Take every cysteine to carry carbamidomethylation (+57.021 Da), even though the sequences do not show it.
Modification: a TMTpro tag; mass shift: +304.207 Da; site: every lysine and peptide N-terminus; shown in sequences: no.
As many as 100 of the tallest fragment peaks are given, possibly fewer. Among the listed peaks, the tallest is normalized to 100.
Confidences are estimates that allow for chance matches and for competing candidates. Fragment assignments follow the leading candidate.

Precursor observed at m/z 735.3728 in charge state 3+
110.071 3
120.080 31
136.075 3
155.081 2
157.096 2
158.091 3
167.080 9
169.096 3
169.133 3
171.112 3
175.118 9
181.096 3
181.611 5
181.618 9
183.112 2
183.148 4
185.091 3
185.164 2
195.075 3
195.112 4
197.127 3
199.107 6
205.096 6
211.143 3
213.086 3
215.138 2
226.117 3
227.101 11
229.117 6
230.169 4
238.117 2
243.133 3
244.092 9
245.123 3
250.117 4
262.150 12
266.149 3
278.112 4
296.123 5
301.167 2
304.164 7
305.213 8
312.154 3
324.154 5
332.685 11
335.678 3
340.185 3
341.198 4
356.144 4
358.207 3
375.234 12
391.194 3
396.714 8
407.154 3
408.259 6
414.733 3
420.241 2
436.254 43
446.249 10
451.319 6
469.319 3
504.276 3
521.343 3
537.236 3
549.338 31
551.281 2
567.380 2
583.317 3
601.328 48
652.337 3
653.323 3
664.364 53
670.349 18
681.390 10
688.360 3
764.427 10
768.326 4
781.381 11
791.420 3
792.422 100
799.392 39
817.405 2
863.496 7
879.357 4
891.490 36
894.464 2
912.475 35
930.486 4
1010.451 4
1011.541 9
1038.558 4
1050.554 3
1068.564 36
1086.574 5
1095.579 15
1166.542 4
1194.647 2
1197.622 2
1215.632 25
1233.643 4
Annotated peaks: 175.118: y1 +R, 262.150: y2 +S, 375.234: y3 +L, 504.276: y4 +E, 601.328: y5 +P, 301.167: y5^2+, 768.326: y6 +S(+79.97), 1010.451: y8 +LE, 1166.542: y10 +GV, 436.254: b1 +M, 549.338: b2 +I, 664.364: b3 +D, 792.422: b4 +Q, 891.490: b5 +V, 1038.558: b6 +F, 1095.579: b7 +G, 1194.647: b8 +V, 158.091: y1-NH3, 245.123: y2-NH3, 358.207: y3-NH3, 583.317: y5-H2O, 670.349: y6-H3PO4, 335.678: y6-H3PO4^2+, 799.392: y7-H3PO4, 879.357: y7-H2O, 912.475: y8-H3PO4, 1011.541: y9-H3PO4, 1068.564: y10-H3PO4, 1215.632: y11-H3PO4, 408.259: a1, 521.343: a2, 764.427: a4, 863.496: a5, 157.096: int GV, 199.107: int PE-CO, 205.096: int FG, 215.138: int LE-CO, 227.101: int PE, 229.117: int ID, 243.133: int LE, 244.092: int DQ, 304.164: int VFG, 340.185: int PEL, 120.080: imm(F), 305.213: intact tag
Candidates:
1. MIDQVFGVLES(+79.97)PELSR | 99%
Molecular formula: C88[13C]7H156N21[15N]2O32PS; Calculated monoisotopic mass: 2203.0921 Da; Intensity explained: 75%; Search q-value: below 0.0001; Source protein: Centrosomal protein of 170 kDa protein B (CEP170B, Q9Y4F5); Order not shown by the fragments: L9-E10

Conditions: The sample analysed here came from Homo sapiens. The protein sample was treated with trypsin for digestion. Precursors were fragmented using HCD; instrument: Orbitrap Eclipse.